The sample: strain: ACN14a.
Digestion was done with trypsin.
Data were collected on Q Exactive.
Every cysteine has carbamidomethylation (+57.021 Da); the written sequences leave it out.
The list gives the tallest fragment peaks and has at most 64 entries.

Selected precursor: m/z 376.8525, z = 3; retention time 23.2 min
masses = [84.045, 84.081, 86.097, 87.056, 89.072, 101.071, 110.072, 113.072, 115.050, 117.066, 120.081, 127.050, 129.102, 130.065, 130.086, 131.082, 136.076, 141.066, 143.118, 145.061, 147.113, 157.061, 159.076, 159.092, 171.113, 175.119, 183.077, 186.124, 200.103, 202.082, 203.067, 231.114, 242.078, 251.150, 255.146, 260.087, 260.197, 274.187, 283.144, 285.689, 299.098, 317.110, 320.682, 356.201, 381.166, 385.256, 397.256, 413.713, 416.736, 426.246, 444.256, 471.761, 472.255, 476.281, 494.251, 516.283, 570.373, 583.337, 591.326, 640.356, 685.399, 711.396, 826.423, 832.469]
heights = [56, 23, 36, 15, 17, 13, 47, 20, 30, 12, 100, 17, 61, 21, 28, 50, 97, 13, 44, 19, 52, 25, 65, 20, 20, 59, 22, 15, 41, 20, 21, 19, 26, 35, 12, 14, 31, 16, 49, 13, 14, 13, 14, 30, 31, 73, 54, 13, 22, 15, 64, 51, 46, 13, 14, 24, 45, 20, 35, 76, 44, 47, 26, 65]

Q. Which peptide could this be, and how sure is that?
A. TGGSDAGWHLK
Certainty: 99%

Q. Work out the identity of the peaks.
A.
| m/z | ion |
|---|---|
| 84.081 | imm(K-NH3) |
| 86.097 | imm(L/I) |
| 110.072 | imm(H) |
| 129.102 | y(1)-H2O |
| 130.086 | y(1)-NH3 |
| 131.082 | a(2) |
| 141.066 | b(2)-H2O |
| 147.113 | y(1) |
| 159.076 | b(2) |
| 159.092 | imm(W) |
| 202.082 | internal GGS |
| 242.078 | internal GSD-H2O |
| 260.087 | internal GSD |
| 260.197 | y(2) |
| 317.110 | internal GGSD |
| 320.682 | y(5)(2+) |
| 356.201 | y(6)(2+) |
| 381.166 | internal GWH |
| 397.256 | y(3) |
| 413.713 | y(7)(2+) |
| 494.251 | internal GWHL |
| 583.337 | y(4) |
| 640.356 | y(5) |
| 711.396 | y(6) |
| 826.423 | y(7) |
Probable second peptide in the scan: VAQFDGKPLR/3 at m/z 377.55, with b(2) 171.113, y(1) 175.119, y(3) 385.256, y(5) 570.373, y(6) 685.399, y(7) 832.469